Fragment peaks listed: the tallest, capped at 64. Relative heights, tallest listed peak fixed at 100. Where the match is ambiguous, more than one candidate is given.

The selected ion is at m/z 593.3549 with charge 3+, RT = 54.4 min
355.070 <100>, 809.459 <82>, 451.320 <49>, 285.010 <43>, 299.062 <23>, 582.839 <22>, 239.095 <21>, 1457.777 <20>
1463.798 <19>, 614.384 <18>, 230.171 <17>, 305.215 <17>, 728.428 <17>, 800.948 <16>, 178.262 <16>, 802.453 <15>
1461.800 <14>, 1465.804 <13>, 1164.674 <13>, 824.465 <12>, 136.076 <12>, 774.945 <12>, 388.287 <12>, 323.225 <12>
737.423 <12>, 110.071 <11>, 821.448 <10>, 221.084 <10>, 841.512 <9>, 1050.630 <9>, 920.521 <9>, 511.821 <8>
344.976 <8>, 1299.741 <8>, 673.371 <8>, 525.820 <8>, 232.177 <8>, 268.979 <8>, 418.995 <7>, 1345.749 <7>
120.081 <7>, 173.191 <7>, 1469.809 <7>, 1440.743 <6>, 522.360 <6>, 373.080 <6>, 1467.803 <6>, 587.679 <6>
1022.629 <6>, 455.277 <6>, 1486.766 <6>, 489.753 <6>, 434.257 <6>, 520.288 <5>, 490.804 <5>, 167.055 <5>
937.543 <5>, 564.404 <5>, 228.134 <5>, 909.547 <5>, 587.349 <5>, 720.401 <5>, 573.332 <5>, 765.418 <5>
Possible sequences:
1. [TMTpro]-ERFTVLNYK[TMTpro], probability 99%
Elemental formula: C70[13C]14H134N16[15N]4O21
Calculated mass: 1777.0384 Da
Intensity explained: 29%
Organism: Mus musculus
Residues whose order the peaks leave open: R2-F3, T4-V5
Explained peaks:
355.070 <100> (none), 809.459 <82> (none), 451.320 <49> (y1), 285.010 <43> (none), 299.062 <23> (none), 582.839 <22> (b7²⁺), 239.095 <21> (none), 1457.777 <20> (none)
1463.798 <19> (none), 614.384 <18> (y2), 230.171 <17> (none), 305.215 <17> (whole tag), 728.428 <17> (y3), 800.948 <16> (none), 178.262 <16> (none), 802.453 <15> (none)
1461.800 <14> (none), 1465.804 <13> (none), 1164.674 <13> (b7), 824.465 <12> (none), 136.076 <12> (imm. Y), 774.945 <12> (none), 388.287 <12> (none), 323.225 <12> (none)
737.423 <12> (b3), 110.071 <11> (none), 821.448 <10> (b4-NH3), 221.084 <10> (none), 841.512 <9> (y4), 1050.630 <9> (b6), 920.521 <9> (b5-NH3), 511.821 <8> (none)
344.976 <8> (none), 1299.741 <8> (none), 673.371 <8> (none), 525.820 <8> (b6²⁺), 232.177 <8> (none), 268.979 <8> (none), 418.995 <7> (none), 1345.749 <7> (none)
120.081 <7> (imm. F), 173.191 <7> (none), 1469.809 <7> (none), 1440.743 <6> (none), 522.360 <6> (none), 373.080 <6> (none), 1467.803 <6> (none), 587.679 <6> (precursor-NH3³⁺)
1022.629 <6> (a6), 455.277 <6> (none), 1486.766 <6> (none), 489.753 <6> (none), 434.257 <6> (b1), 520.288 <5> (none), 490.804 <5> (none), 167.055 <5> (none)
937.543 <5> (b5), 564.404 <5> (none), 228.134 <5> (none), 909.547 <5> (a5), 587.349 <5> (precursor-H2O³⁺), 720.401 <5> (b3-NH3), 573.332 <5> (b2-NH3), 765.418 <5> (none)

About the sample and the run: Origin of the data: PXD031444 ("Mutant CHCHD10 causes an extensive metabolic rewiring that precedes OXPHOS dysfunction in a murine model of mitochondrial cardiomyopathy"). Derived from Mus musculus. Sample details: material: heart. The digest was prepared with trypsin. Spectra were recorded on Orbitrap Fusion Lumos using HCD fragmentation.